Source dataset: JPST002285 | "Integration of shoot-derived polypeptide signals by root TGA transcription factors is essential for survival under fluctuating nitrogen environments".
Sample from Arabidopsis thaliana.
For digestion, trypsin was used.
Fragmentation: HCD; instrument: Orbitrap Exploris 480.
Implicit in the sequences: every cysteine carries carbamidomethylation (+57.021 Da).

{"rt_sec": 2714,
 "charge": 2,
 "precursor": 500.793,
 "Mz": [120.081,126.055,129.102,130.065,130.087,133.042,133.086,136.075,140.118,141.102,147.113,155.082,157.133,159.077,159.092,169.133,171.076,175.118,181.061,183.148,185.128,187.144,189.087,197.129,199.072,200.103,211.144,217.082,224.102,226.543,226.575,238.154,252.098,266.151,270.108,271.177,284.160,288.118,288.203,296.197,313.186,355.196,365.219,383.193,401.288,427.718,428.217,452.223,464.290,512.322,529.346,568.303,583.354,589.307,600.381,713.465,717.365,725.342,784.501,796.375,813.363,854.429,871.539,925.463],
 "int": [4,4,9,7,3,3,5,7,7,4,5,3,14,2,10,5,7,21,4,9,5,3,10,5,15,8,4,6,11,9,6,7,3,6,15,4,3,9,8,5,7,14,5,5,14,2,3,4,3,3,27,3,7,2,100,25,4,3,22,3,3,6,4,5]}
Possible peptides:
- ESAIAQIIR (prob. 99%)
Molecular formula: C43H77N13O14
Calculated monoisotopic mass: 999.5713 Da
Explained peaks: {"int AI-CO": 157.13, "int SA": 159.08, "y1": 175.12, "int AI": 185.13, "a2": 189.09, "b2-H2O": 199.07, "int AQ": 200.10, "b2": 217.08, "b3-H2O": 270.11, "y2-NH3": 271.18, "b3": 288.12, "y2": 288.20, "int IAQ": 313.19, "b4-H2O": 383.19, "y3": 401.29, "y4-NH3": 512.32, "y4": 529.35, "y5-NH3": 583.35, "y5": 600.38, "y6": 713.47, "y7": 784.50, "y8": 871.54}